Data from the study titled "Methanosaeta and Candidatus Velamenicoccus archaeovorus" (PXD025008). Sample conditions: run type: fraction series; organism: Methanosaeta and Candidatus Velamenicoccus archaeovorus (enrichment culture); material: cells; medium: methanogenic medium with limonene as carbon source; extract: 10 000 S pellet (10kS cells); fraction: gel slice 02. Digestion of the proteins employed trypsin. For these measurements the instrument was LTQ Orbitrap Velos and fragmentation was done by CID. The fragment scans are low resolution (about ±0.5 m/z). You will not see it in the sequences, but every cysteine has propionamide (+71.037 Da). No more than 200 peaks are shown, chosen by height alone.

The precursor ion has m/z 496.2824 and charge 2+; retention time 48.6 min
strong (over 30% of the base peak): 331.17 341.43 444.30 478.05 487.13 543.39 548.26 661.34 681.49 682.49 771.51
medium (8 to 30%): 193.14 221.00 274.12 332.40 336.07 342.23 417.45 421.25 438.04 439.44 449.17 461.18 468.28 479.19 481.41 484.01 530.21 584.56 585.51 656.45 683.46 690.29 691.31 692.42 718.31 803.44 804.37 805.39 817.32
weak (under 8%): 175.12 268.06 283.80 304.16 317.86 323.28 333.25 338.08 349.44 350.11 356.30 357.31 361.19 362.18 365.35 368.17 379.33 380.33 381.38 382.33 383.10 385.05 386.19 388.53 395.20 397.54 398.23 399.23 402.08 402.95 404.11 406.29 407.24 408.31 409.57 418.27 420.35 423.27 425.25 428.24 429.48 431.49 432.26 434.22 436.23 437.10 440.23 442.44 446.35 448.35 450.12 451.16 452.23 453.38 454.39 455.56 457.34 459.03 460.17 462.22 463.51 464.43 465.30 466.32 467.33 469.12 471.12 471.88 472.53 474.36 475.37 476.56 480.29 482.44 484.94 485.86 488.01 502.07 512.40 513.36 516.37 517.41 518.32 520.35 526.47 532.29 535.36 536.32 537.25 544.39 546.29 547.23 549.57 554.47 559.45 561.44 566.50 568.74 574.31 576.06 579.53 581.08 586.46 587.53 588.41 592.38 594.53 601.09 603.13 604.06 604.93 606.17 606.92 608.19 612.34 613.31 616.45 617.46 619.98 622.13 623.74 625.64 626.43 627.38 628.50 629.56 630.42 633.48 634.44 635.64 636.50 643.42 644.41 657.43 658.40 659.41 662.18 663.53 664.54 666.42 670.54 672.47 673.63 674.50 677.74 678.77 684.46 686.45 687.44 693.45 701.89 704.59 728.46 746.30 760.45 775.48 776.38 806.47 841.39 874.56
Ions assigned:
y1	175.12
a2	193.14
b2	221.00
y2	274.12
y3	331.17
b3	336.07
y4	444.30
b4	449.17
b4 isotope	450.12
prec-H2O++	487.13
b5-H2O	530.21
y5	543.39
y5 isotope	544.39
b5	548.26
y6	656.45
y6 isotope	657.43
b6	661.34
b6 isotope	662.18
b7	718.31
y7	771.51
b8	817.32
Likeliest peptide: GYDLVLGVR
Confidence: 99%
Next best: none
Modified residues: none
Molecular formula: C45H74N12O13
Precursor mass error: +0.4 ppm
Share of listed intensity explained: 38%
Bond coverage: 7 of 8
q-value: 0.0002
Observed mass: 990.550 Da